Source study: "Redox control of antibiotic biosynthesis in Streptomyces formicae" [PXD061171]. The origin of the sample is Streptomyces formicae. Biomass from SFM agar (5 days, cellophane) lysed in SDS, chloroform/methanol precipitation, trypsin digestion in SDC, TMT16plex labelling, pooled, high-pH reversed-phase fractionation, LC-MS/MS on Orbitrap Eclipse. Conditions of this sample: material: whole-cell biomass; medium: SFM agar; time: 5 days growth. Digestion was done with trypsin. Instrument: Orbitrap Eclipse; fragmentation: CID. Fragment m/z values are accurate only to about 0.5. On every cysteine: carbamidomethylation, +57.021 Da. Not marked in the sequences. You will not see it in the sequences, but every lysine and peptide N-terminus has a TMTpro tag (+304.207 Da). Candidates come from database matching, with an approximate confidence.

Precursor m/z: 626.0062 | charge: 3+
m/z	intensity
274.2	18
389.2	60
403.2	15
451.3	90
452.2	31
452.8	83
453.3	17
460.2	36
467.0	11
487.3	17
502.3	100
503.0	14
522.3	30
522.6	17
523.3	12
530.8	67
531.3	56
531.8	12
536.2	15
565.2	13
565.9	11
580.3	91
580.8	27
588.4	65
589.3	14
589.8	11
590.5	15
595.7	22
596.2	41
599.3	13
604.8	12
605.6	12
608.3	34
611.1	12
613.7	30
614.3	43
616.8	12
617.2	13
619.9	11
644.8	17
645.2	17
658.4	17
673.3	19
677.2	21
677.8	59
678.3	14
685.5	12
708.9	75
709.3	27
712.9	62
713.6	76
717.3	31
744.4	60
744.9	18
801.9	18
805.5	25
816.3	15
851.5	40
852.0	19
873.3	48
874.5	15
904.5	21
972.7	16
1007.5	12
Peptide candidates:
1. TDAGGVVVGVEGAADVR 0.99
Modifications: only the fixed ones | Precursor mass error: -2.9 ppm | Matched intensity: 49% | Cleavages seen: 12 of 16 | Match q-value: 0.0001 | Measured neutral mass: 1874.997 Da
Fragment matches: 274.2 y2, 389.2 y3, 460.2 y4, 502.3 b8²⁺, 530.8 b9²⁺, 531.3 y5, 536.2 y11²⁺, 580.3 b10²⁺, 588.4 y6, 589.3 y6 M+1, 614.3 y13²⁺, 619.9 prec-H2O³⁺, 644.8 b11²⁺, 673.3 b12²⁺, 708.9 b13²⁺, 717.3 y7, 744.4 b14²⁺, 801.9 b15²⁺, 805.5 b6, 816.3 y8, 851.5 b16²⁺, 873.3 y9, 874.5 y9 M+1, 904.5 b7